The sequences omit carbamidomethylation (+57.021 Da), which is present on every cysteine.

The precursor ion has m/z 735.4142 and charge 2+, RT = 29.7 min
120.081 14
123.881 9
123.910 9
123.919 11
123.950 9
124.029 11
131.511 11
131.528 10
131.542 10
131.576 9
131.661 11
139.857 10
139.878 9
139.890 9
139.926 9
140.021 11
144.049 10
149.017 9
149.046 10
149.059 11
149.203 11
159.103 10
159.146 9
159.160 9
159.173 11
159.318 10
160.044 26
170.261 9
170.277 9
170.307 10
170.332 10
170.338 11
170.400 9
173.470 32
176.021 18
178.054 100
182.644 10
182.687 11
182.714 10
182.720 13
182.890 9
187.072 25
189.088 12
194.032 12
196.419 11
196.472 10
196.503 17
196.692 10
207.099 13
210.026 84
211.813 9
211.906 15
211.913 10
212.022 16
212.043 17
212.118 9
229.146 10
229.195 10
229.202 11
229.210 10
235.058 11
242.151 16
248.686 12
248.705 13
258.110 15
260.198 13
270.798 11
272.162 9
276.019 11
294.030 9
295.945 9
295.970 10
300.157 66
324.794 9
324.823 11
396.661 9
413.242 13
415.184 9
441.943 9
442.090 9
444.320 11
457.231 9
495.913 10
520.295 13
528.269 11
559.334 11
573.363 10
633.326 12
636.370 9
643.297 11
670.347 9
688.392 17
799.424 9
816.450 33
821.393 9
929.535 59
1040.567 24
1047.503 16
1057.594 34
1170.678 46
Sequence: DAILQLQDEALLK
Match probability: 99%
PTMs: none | Formula: C65H112N16O22 | Calculated monoisotopic mass: 1468.8137 Da | Precursor error: +0.1 ppm | Share of listed intensity explained: 26% | Backbone bonds with an ion: 9 of 12 | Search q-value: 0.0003 | Species: Kuenenia stuttgartiensis | Measured neutral mass: 1468.814 Da | Termini: one end was not made by the enzyme | Order not fixed by the main ion series: D1-A2, A10-L11, L12-K13
Fragment matches: b3 300.16, y8 929.54, y10 1170.68, y9 1057.59, y7 816.45, b2 187.07, y9-NH3 1040.57, y6 688.39, b4 413.24, y2 260.20, y9-H2O++ 520.30, y4 444.32, y5 573.36, a3 272.16, y7-NH3 799.42, b6-H2O 636.37

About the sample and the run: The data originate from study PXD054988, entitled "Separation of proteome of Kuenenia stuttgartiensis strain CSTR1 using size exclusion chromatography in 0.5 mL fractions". Sampled organism(s): Candidatus Kuenenia stuttgartensis. Recorded for this sample: run type: fraction series; strain: CSTR1; material: cell extract; extract: size exclusion fraction F17 (0.5 mL); fraction: F17. The sample was digested using trypsin. Tandem mass spectra were obtained on Orbitrap Fusion by means of HCD fragmentation.